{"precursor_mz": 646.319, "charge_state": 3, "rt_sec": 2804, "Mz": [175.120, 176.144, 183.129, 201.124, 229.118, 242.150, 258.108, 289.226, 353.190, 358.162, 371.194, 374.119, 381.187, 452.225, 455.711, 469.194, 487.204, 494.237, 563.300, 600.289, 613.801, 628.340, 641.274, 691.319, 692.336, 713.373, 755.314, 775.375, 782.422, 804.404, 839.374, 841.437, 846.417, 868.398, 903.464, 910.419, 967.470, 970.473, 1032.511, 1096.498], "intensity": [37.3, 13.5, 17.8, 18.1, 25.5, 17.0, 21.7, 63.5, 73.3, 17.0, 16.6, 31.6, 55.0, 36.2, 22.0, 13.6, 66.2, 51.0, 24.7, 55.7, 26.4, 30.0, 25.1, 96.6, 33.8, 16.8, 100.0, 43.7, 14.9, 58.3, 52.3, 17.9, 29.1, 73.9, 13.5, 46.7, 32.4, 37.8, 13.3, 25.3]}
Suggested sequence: IDEEILQEVINM[Oxidation]GFDR (99%)
Elemental formula: C83H133N21O30S; Explained intensity: 58%; Precursor neutral mass: 1935.935 Da; Stretches of unproven order: I1-D2, G13-D15
Peaks accounted for: 175.120 is y(1), 201.124 is a(2), 229.118 is b(2), 242.150 is internal-LQ, 258.108 is internal-QE, 358.162 is b(3), 371.194 is internal-LQE, 374.119 is internal-DEE, 469.194 is b(4)-H2O, 487.204 is b(4), 494.237 is y(4), 600.289 is b(5), 641.274 is y(5), 691.319 is y(6)-CH4SO, 713.373 is b(6), 755.314 is y(6), 804.404 is y(7)-CH4SO, 841.437 is b(7), 868.398 is y(7), 903.464 is y(8)-CH4SO, 967.470 is y(8), 970.473 is b(8), 1032.511 is y(9)-CH4SO

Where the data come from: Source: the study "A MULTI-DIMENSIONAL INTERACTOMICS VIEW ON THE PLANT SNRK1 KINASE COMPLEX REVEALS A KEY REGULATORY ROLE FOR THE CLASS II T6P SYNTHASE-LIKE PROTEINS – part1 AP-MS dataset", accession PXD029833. This one is from Arabidopsis thaliana. The study maps the protein interaction landscape of the plant SnRK1 kinase complex in Arabidopsis. This part holds affinity purification–mass spectrometry runs of GSrhino-tagged SnRK1 subunits and interactors, expressed in cell cultures or seedlings, with some experiments using DSP cross-linking or digitonin. The sample was digested using trypsin.